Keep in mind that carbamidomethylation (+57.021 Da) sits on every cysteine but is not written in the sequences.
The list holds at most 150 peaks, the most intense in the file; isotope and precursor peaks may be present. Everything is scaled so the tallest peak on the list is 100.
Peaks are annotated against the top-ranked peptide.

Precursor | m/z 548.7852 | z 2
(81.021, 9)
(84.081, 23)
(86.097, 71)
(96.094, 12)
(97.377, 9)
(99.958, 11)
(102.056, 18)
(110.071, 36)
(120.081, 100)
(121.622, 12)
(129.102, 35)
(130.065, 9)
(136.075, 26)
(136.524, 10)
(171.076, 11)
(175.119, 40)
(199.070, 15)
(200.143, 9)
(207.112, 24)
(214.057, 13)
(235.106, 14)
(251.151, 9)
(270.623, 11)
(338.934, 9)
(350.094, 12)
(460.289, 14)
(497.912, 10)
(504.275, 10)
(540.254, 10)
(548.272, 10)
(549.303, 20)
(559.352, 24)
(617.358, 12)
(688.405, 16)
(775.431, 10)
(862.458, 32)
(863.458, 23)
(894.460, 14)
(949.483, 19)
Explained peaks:
120.081  Imm-F
86.097  Imm-L/I
175.119  y1
862.458  y8
207.112  a2
559.352  y5
863.458  y8 iso1
949.483  y9
102.056  Imm-E
688.405  y6
460.289  y4
235.106  b2
775.431  y7
Peptide candidates:
1. FSSSEVTALR (confidence 99%)
Chemical formula: C47H77N13O17
Precursor mass error: -0.2 ppm
Share of listed intensity explained: 53%
Cleavages seen: 7 of 9
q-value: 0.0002
Protein match: Uncharacterized protein (ASPBRDRAFT_180929, A0A1L9UGB3)
Species: Aspergillus brasiliensis
Measured neutral mass: 1095.556 Da
Order not fixed by the main ion series: T7-L9

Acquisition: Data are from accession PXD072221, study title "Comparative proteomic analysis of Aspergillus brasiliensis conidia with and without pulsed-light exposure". This one is from Aspergillus brasiliensis CBS 101740. The sample: strain: CBS 101740; material: conidia; treatment: pulsed light; dose: 1.24 J/cm2. Protein cleavage by trypsin. Acquisition was done on Q Exactive HF.